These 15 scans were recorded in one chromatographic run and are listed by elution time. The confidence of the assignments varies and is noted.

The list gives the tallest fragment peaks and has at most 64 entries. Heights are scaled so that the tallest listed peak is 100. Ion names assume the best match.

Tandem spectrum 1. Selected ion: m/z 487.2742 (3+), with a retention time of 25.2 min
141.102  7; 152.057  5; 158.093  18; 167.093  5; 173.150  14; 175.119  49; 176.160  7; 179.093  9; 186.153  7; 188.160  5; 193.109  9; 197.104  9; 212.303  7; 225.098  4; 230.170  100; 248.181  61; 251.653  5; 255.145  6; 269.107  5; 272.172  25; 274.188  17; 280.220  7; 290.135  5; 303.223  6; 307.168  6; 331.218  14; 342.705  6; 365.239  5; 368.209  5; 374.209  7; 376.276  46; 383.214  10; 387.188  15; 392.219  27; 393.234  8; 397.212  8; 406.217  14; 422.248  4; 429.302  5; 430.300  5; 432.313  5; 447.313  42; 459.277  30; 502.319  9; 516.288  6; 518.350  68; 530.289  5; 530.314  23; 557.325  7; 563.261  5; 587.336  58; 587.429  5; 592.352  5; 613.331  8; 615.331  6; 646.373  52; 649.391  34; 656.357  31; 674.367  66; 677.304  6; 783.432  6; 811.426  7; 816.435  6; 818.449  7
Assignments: 376.276: y_1 +K[TMT6plex]; 447.313: y_2 +A; 518.350: y_3 +A; 649.391: y_4 +M; 331.218: b_1 +[TMT6plex]-T; 459.277: b_2 +Q; 530.314: b_3 +A; 587.336: b_4 +G; 674.367: b_5 +S; 811.426: b_6 +H; 406.217: b_6 2+; 429.302: y_2-H2O; 656.357: b_5-H2O; 397.212: b_6-H2O 2+; 303.223: a_1; 502.319: a_3; 646.373: a_5; 783.432: a_6; 197.104: internal SH-CO; 225.098: internal SH; 269.107: internal HM; 230.170: intact tag
Putative IDs: {"[TMT6plex]-TQAGSHMAAK[TMT6plex]": 0.99}
Bond coverage: 9 of 9 | Protein: Catalase (Cat, P24270) | Organism: Mus musculus

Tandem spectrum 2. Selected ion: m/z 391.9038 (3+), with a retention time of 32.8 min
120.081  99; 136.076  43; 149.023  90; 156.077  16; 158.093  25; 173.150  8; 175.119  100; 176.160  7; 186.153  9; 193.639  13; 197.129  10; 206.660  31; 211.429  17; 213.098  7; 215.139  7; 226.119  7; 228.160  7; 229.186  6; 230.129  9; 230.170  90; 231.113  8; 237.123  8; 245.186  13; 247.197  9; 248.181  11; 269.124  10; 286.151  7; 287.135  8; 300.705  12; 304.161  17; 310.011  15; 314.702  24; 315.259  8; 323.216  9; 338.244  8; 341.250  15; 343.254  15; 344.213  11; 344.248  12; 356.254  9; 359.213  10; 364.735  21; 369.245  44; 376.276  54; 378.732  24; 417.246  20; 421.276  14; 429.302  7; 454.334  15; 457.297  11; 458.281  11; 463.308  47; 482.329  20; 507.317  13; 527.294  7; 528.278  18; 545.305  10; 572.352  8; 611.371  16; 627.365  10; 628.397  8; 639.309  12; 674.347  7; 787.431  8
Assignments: 175.119: y_1 +R; 304.161: y_2 +E; 417.246: y_3 +L; 545.305: y_4 +Q; 674.347: y_5 +E; 787.431: y_6 +L; 193.639: b_1 2+ +[TMT6plex]-R; 628.397: b_3 +LE; 314.702: b_3 2+; 378.732: b_4 2+ +Q; 158.093: y_1-NH3; 286.151: y_2-H2O; 287.135: y_2-NH3; 527.294: y_4-H2O; 528.278: y_4-NH3; 482.329: b_2-NH3; 611.371: b_3-NH3; 230.170: intact tag
Putative IDs: {"[TMT6plex]-RLEQLER picked at isotope +1": 0.99}
Bond coverage: 6 of 6

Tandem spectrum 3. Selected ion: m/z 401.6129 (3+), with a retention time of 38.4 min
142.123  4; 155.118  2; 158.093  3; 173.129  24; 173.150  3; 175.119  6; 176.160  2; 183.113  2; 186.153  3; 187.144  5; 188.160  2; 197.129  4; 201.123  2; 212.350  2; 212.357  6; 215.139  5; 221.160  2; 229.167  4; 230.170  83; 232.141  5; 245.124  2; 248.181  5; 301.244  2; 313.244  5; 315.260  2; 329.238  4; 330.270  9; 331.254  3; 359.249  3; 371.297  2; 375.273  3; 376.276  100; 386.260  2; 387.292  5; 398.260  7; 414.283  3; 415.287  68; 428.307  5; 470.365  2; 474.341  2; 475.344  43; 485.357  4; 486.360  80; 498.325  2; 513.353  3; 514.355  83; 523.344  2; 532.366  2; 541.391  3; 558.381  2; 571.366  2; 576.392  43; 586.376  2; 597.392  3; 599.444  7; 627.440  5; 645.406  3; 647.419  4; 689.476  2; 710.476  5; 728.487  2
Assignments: 376.276: y_1 +K[TMT6plex]; 475.344: y_2 +V; 576.392: y_3 +T; 689.476: y_4 +I; 415.287: b_2 +K[TMT6plex]G; 514.355: b_3 +V; 627.440: b_4 +I; 728.487: b_5 +T; 414.283: b_6 2+ +V; 359.249: y_1-NH3; 558.381: y_3-H2O; 386.260: y_5-NH3 2+; 398.260: b_2-NH3; 710.476: b_5-H2O; 330.270: a_1; 387.292: a_2; 486.360: a_3; 599.444: a_4; 173.129: internal TV-CO; 183.113: internal TV-H2O; 187.144: internal IT-CO; 197.129: internal IT-H2O; 201.123: internal TV; 215.139: internal IT; 230.170: intact tag
Putative IDs: {"K[TMT6plex]GVITVK[TMT6plex]": 0.75}

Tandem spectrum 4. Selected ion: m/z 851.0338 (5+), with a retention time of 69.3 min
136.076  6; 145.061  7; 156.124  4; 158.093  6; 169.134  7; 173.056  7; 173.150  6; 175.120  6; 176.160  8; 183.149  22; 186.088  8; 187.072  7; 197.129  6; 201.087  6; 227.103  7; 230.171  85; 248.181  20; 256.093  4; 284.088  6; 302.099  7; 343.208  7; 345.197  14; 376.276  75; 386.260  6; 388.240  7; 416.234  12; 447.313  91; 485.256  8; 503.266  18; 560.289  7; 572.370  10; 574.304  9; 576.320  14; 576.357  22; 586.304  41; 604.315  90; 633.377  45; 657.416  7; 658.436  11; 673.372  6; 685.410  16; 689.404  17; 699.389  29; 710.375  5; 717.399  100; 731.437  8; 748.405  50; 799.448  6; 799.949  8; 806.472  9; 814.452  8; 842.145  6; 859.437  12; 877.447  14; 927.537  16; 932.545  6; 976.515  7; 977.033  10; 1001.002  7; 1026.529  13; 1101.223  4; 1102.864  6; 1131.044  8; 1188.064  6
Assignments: 376.276: y_1 +K[TMT6plex]; 447.313: y_2 +A; 576.357: y_3 +E; 633.377: y_4 +G; 748.405: y_5 +N[Deamidated]; 877.447: y_6 +E; 345.197: b_1 +[TMT6plex]-D; 416.234: b_2 +A; 503.266: b_3 +S; 604.315: b_4 +T; 717.399: b_5 +I; 814.452: b_6 +P; 927.537: b_7 +I; 806.472: b_11 2+; 977.033: b_14 2+ +PED; 842.145: b_17 3+ +VK[TMT6plex]D; 976.515: b_20 3+ +EC[Carbamidomethyl]N; 1101.223: b_23 3+ +MEN; 859.437: y_6-H2O; 485.256: b_3-H2O; 586.304: b_4-H2O; 699.389: b_5-H2O; 388.240: a_2; 576.320: a_4; 689.404: a_5; 145.061: internal N[Deamidated]G-CO; 158.093: internal NA-CO; 173.056: internal N[Deamidated]G; 186.088: internal NA; 187.072: internal GE; 201.087: internal AE; 227.103: internal PE; 284.088: internal EN[Deamidated]G-H2O; 302.099: internal EN[Deamidated]G; 685.410: internal PETK[TMT6plex]; 230.171: intact tag
Putative IDs: {"[TMT6plex]-DASTIPIPETK[TMT6plex]PEDVK[TMT6plex]DEC[Carbamidomethyl]NMENAEN[Deamidated]GEAK[TMT6plex] picked at isotope +2": 0.90}
Bond coverage: 18 of 29 | Protein: High mobility group nucleosome-binding domain-containing protein 5 (Hmgn5, Q9JL35) | Organism: Mus musculus

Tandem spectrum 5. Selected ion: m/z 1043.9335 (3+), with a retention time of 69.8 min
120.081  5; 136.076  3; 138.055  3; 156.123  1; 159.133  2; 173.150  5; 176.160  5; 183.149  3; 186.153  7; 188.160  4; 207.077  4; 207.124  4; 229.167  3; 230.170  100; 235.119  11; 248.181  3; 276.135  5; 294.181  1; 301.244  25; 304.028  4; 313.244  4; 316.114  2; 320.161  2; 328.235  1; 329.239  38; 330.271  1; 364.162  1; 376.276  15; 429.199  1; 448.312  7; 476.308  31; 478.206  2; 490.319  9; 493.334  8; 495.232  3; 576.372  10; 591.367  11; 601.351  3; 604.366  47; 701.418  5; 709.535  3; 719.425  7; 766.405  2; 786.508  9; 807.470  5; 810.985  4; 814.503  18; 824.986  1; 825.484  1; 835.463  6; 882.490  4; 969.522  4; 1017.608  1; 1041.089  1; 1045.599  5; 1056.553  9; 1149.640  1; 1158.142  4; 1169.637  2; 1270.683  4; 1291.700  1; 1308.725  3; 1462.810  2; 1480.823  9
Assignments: 376.276: y_1 +K[TMT6plex]; 490.319: y_2 +N; 591.367: y_3 +T; 719.425: y_4 +Q; 882.490: y_5 +Y; 969.522: y_6 +S; 1056.553: y_7 +S; 1169.637: y_8 +L; 1270.683: y_9 +T; 1480.823: y_11 +PL; 1041.089: y_14 2+ +ENK[TMT6plex]; 1158.142: y_16 2+ +PH; 329.239: b_1 +[TMT6plex]-V; 476.308: b_2 +F; 604.366: b_3 +Q; 701.418: b_4 +P; 814.503: b_5 +L; 1291.700: b_9; 824.986: b_10 2+ +K[TMT6plex]; 1462.810: y_11-H2O; 1149.640: y_16-NH3 2+; 301.244: a_1; 448.312: a_2; 576.372: a_3; 786.508: a_5; 207.124: internal PH-CO; 235.119: internal PH; 276.135: internal FQ; 364.162: internal PHE; 478.206: internal PHEN; 601.351: internal ENK[TMT6plex]; 835.463: internal PHENK[TMT6plex]; 120.081: imm. F; 136.076: imm. Y; 230.170: intact tag; 825.484: b_10 2+ iso1
Putative IDs: {"[TMT6plex]-VFQPLPHENK[TMT6plex]PLTLSSYQTNK[TMT6plex] picked at isotope +1": 0.99}
Bond coverage: 17 of 20 | Protein: Cystatin-B (Cstb, Q62426) | Organism: Mus musculus

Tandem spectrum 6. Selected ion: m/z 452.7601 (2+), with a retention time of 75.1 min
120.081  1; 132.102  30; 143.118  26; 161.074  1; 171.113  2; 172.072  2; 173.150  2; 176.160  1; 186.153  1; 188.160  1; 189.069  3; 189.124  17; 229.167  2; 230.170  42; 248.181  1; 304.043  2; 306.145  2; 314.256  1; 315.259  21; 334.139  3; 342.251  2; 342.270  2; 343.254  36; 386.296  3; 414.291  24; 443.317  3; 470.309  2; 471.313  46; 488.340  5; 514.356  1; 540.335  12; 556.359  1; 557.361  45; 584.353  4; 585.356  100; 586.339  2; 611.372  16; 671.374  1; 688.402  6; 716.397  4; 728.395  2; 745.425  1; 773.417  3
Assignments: 132.102: y_1 +L; 189.124: y_2 +G; 343.254: b_1 +[TMT6plex]-I; 414.291: b_2 +A; 471.313: b_3 +G; 585.356: b_4 +N; 716.397: b_5 +M; 773.417: b_6 +G; 171.113: y_2-H2O; 315.259: a_1; 386.296: a_2; 443.317: a_3; 557.361: a_4; 688.402: a_5; 745.425: a_6; 161.074: internal MG-CO; 172.072: internal GN; 189.069: internal MG; 230.170: intact tag
Putative IDs: {"[TMT6plex]-IAGNMGL": 0.98}
Bond coverage: 6 of 6 | Protein: Sterol carrier protein 2 (Scp2, P32020) | Organism: Mus musculus

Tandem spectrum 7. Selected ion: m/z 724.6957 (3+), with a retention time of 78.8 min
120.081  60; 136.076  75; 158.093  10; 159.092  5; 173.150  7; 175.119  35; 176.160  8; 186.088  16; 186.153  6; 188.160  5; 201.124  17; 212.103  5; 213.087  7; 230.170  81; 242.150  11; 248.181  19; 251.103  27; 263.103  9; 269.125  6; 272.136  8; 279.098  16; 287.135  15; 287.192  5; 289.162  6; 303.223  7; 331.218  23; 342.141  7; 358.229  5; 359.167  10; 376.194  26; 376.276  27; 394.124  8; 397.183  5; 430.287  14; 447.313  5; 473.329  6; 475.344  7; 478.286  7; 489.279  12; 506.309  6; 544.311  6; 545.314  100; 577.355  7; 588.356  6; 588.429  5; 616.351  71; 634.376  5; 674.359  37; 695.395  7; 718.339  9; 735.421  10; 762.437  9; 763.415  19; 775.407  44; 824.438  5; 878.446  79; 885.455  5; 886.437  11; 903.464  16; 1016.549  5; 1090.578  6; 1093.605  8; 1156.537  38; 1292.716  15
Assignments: 175.119: y_1 +R; 289.162: y_2 +N; 376.194: y_3 +S; 489.279: y_4 +I; 674.359: y_6 +GQ; 775.407: y_7 +T; 903.464: y_8 +Q; 1016.549: y_9 +L; 331.218: b_1 +[TMT6plex]-T; 430.287: b_2 +V; 545.314: b_3 +D; 616.351: b_4 +A; 763.415: b_5 +F; 878.446: b_6 +D; 1156.537: b_8 +YD; 158.093: y_1-NH3; 272.136: y_2-NH3; 359.167: y_3-NH3; 885.455: y_8-H2O; 886.437: y_8-NH3; 303.223: a_1; 588.356: a_4; 735.421: a_5; 186.088: internal GQ; 201.124: internal IS; 242.150: internal LQ; 251.103: internal DY-CO; 263.103: internal FD; 269.125: internal QTG-H2O; 279.098: internal DY; 287.135: internal QTG; 394.124: internal DYD; 120.081: imm. F; 136.076: imm. Y; 230.170: intact tag
Putative IDs: {"[TMT6plex]-TVDAFDYDLQTGQISNR": 0.99}
Bond coverage: 14 of 16 | Protein: Regucalcin (Rgn, Q64374) | Organism: Mus musculus

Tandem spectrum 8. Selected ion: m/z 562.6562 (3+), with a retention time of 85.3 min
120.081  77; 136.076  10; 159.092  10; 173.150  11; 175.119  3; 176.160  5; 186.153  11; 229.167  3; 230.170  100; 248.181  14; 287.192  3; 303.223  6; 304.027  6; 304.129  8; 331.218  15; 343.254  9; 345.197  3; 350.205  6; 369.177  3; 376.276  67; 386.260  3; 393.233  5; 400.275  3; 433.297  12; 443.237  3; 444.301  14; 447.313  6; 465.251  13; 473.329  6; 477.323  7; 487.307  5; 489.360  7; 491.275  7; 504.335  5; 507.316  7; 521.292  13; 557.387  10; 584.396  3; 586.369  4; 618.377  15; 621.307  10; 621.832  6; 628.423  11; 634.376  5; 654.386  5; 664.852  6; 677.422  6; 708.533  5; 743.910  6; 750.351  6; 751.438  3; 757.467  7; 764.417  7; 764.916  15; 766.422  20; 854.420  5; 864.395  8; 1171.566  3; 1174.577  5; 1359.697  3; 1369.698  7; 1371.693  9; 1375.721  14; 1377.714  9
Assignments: 376.276: y_1 +K[TMT6plex]; 489.360: y_2 +L; 677.422: y_4 +GM; 465.251: y_6 2+ +TE[Cation:Na]; 621.832: y_9 2+ +LAE; 331.218: b_1 +[TMT6plex]-T; 444.301: b_2 +I; 557.387: b_3 +L; 628.423: b_4 +A; 757.467: b_5 +E; 303.223: a_1; 230.170: intact tag
Putative IDs: {"[TMT6plex]-TILAETEGMLK[TMT6plex], carrying a sodium ion in place of a proton (+21.982 Da) at an undetermined site": 0.90}
Protein: Ribosome-binding protein 1 (Rrbp1, Q99PL5) | Organism: Mus musculus

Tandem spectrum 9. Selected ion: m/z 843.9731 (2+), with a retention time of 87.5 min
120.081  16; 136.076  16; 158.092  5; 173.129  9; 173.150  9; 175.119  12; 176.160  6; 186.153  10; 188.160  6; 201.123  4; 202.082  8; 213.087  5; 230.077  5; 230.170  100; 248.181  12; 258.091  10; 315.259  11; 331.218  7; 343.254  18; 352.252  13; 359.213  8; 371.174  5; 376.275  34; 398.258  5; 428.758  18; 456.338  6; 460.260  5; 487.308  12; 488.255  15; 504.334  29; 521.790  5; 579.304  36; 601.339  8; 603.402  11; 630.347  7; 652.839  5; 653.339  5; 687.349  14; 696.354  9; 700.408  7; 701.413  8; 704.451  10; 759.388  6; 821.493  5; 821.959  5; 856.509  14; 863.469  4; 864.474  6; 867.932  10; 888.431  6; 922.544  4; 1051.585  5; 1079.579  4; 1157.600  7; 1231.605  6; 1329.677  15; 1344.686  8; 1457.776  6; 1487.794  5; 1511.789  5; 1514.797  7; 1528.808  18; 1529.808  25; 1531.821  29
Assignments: 376.275: y_1 +K[TMT6plex]; 759.388: y_4 +E[Cation:Na]MT; 888.431: y_5 +E; 1231.605: y_8 +TLE; 1344.686: y_9 +I; 343.254: b_1 +[TMT6plex]-L; 456.338: b_2 +I; 1079.579: b_7; 315.259: a_1; 1051.585: a_7; 230.170: intact tag
Putative IDs: {"[TMT6plex]-LITLEEEMTK[TMT6plex] with a sodium ion in place of a proton (+21.982 Da); the site is not settled": 0.40}

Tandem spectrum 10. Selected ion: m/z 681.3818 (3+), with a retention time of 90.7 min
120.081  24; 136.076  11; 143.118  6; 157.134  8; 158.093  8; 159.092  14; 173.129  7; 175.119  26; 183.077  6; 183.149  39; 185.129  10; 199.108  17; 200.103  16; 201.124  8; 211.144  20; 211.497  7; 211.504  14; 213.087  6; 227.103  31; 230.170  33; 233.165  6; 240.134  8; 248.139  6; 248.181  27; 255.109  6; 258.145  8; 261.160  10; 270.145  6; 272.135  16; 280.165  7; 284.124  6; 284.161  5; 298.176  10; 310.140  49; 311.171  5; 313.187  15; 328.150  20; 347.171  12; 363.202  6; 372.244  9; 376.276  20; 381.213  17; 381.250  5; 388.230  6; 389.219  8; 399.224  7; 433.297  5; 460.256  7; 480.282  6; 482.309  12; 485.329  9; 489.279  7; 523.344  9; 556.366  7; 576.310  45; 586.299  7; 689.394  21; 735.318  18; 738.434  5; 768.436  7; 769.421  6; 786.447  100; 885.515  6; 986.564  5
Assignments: 175.119: y_1 +R; 388.230: y_3 +VN; 489.279: y_4 +T; 576.310: y_5 +S; 689.394: y_6 +L; 786.447: y_7 +P; 885.515: y_8 +V; 986.564: y_9 +T; 185.129: b_2 +IA; 313.187: b_3 +Q; 460.256: b_4 +F; 158.093: y_1-NH3; 272.135: y_2-NH3; 768.436: y_7-H2O; 769.421: y_7-NH3; 157.134: a_2; 240.134: internal LSG-H2O; 258.145: internal LSG; 280.165: internal TVP-H2O; 298.176: internal TVP; 310.140: internal PET-H2O; 328.150: internal PET; 347.171: internal AQF; 389.219: internal QFL; 399.224: internal PLST; 120.081: imm. F
Putative IDs: {"IAQFLSGIPETVPLSTVNR": 0.99}
Bond coverage: 11 of 18

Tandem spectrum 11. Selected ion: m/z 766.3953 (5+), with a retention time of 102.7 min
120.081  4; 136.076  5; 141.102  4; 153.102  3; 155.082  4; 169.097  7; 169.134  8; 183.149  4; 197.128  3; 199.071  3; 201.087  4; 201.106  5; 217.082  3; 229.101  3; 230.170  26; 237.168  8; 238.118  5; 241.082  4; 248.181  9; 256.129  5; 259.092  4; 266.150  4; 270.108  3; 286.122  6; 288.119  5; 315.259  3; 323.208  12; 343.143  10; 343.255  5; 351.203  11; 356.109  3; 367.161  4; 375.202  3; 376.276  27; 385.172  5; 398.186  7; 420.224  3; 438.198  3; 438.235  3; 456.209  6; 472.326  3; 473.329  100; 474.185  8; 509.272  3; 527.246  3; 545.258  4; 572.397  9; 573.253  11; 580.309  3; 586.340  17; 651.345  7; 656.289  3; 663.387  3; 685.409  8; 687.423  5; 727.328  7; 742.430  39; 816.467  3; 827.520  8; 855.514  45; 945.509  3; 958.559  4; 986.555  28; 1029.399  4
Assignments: 376.276: y_1 +K[TMT6plex]; 473.329: y_2 +P; 237.168: y_2 2+; 572.397: y_3 +V; 687.423: y_4 +D; 816.467: y_5 +E; 945.509: y_6 +E; 343.255: b_1 +[TMT6plex]-I; 586.340: b_3 +QD; 685.409: b_4 +V; 742.430: b_5 +G; 855.514: b_6 +L; 986.555: b_7 +M; 315.259: a_1; 827.520: a_6; 958.559: a_7; 141.102: internal AP-CO; 155.082: internal GP; 169.097: internal AP; 169.134: internal PV-CO; 197.128: internal PV; 199.071: internal SE-H2O; 201.087: internal EA; 201.106: internal MP-CO; 217.082: internal SE; 229.101: internal MP; 238.118: internal PAS-H2O; 241.082: internal EE-H2O; 256.129: internal PAS; 259.092: internal EE; 270.108: internal ASE-H2O; 286.122: internal PMG; 288.119: internal ASE; 343.143: internal PMGG; 385.172: internal PASE; 456.209: internal PASEA; 474.185: internal PMGGM; 527.246: internal PASEAA; 573.253: internal PMGGMV; 230.170: intact tag
Putative IDs: {"[TMT6plex]-IQDVGLMPMGGMVP[Oxidation]GPVSAAAPASEAAEEEDVPK[TMT6plex] picked at isotope +3": 0.45, "[TMT6plex]-IQDVGLMPMGGM[Oxidation]VPGPVSAAAPASEAAEEEDVPK[TMT6plex] picked at isotope +3": 0.20, "[TMT6plex]-IQDVGLMPM[Oxidation]GGMVPGPVSAAAPASEAAEEEDVPK[TMT6plex] picked at isotope +3": 0.15}
Positional isomers that this scan does not fully resolve.

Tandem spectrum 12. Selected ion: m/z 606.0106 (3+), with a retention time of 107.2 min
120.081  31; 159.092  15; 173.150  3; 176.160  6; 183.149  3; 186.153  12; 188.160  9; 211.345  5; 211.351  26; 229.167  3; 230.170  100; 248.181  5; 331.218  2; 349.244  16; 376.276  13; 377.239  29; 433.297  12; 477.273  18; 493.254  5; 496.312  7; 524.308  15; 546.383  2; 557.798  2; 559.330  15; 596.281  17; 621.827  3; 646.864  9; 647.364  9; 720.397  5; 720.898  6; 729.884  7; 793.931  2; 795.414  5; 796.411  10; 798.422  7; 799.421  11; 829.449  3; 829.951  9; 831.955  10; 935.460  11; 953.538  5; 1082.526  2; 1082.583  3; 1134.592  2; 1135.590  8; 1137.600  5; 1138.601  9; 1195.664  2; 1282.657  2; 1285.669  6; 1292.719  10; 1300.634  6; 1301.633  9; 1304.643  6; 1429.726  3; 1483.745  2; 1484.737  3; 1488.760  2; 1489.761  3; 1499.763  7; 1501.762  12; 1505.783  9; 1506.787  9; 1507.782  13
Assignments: -
Putative IDs: unidentified

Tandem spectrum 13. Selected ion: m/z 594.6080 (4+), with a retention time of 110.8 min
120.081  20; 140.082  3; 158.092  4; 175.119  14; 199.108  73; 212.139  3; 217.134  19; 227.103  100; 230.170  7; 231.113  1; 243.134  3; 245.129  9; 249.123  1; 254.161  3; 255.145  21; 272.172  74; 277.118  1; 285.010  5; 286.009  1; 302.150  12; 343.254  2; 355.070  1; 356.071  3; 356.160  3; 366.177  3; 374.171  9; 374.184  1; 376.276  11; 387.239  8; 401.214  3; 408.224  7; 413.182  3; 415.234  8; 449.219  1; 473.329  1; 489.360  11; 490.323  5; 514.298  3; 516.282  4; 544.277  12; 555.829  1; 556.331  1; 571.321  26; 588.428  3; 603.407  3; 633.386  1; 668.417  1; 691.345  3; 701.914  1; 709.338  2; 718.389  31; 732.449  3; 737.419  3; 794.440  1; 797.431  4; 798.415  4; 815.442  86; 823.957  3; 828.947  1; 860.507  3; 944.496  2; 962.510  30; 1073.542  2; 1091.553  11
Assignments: 376.276: y_1 +K[TMT6plex]; 489.360: y_2 +L; 588.428: y_3 +V; 633.386: y_9 2+; 701.914: y_10 2+ +H; 343.254: b_1 +[TMT6plex]-L; 490.323: b_2 +F; 603.407: b_3 +L; 732.449: b_4 +E; 860.507: b_5 +Q; 555.829: b_7 2+ +IH; 737.419: b_10 2+ +VLE[Cation:Na]; 794.440: b_11 2+ +N; 828.947: b_12-H2O 2+; 120.081: imm. F; 230.170: intact tag; 556.331: b_7 2+ iso1
Putative IDs: {"[TMT6plex]-LFLEQIHVLENSLVLK[TMT6plex] with a sodium ion in place of a proton (+21.982 Da) (unlocalised)": 0.40}

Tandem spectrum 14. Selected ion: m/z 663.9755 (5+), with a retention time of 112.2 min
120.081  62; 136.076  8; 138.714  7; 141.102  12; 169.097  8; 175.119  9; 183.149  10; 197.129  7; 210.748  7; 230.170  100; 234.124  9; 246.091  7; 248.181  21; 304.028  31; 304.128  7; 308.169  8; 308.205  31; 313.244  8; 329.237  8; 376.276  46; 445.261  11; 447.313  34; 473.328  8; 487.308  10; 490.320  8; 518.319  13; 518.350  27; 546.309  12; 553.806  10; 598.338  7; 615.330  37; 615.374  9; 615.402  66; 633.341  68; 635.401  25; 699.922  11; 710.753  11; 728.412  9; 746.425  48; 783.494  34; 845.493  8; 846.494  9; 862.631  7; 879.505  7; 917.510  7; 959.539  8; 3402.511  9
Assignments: 376.276: y_1 +K[TMT6plex]; 447.313: y_2 +A; 518.350: y_3 +A; 615.402: y_4 +P; 308.205: y_4 2+; 783.494: y_6 +PA; 635.401: y_8 2+ +EK[TMT6plex]; 699.922: y_9 2+ +E; 445.261: b_3 +[TMT6plex]-SAG; 546.309: b_4 +T; 633.341: b_5 +S; 746.425: b_6 +L; 845.493: b_7 +V; 959.539: b_8 +N; 615.330: b_5-H2O; 728.412: b_6-H2O; 141.102: internal PA-CO; 169.097: internal PA; 487.308: internal EK[TMT6plex]; 120.081: imm. F; 230.170: intact tag; 846.494: b_7 iso1
Putative IDs: {"[TMT6plex]-SAGTSLVNFFSSLM[Oxidation]NLEEK[TMT6plex]PAPAAK[TMT6plex] picked at isotope +3": 0.85}
Bond coverage: 13 of 24 | Protein: Apolipoprotein A-II (Apoa2, P09813) | Organism: Mus musculus

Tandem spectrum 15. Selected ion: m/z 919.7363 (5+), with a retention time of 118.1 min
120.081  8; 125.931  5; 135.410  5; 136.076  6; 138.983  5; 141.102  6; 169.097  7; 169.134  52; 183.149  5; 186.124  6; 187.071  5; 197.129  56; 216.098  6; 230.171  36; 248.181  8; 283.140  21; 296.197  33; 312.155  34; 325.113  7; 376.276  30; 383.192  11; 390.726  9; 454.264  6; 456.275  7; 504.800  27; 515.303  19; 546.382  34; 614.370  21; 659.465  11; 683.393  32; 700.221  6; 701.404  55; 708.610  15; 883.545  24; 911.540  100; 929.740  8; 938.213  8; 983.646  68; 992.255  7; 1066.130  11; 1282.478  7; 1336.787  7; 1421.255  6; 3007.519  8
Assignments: 376.276: y_1 +K[TMT6plex]; 546.382: y_3 +GL; 659.465: y_4 +I; 983.646: y_7 +PNI; 515.303: b_3 +[TMT6plex]-VAD; 614.370: b_4 +V; 701.404: b_5 +S; 911.540: b_7 +PI; 683.393: b_5-H2O; 883.545: a_7; 141.102: internal PA-CO; 169.097: internal PA; 169.134: internal PV-CO; 187.071: internal AD; 197.129: internal PV; 216.098: internal NT; 283.140: internal PAN; 296.197: internal PVV; 312.155: internal PVD; 383.192: internal PVDA; 136.076: imm. Y; 230.171: intact tag
Putative IDs: {"[TMT6plex]-VADVSPIPVVLYSVPANTGLELPVDAVVTLSQHPNIIGLK[TMT6plex] picked at isotope +1": 0.40, "[TMT6plex]-VADVSPIPVVLYSVPANTGLELPVDAVVTLSQ[Deamidated]HPNIIGLK[TMT6plex]": 0.15}
The 1 Da shift has two readings: isotope or deamidation.

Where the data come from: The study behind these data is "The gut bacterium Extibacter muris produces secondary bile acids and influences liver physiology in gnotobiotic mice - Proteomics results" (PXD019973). Organism: Mus musculus. Mice were colonized from birth with the minimal microbiota Oligo-MM with or without Extibacter muris and fed a low-fat or high-fat diet for eight weeks. Liver proteomes were measured by TMT-labelled untargeted proteomics to assess the effect of E. muris colonization. Liver lysed in urea/CHAPS buffer, desalted, TMT-10-plex labelled; nano-UPLC (C18, 150 min gradient) on Q Exactive HF; search against mouse UniProt in ProteomeDiscoverer 2.2. Sample details: material: liver. Peptides were produced with trypsin as the protease. MS instrument: Q Exactive HF.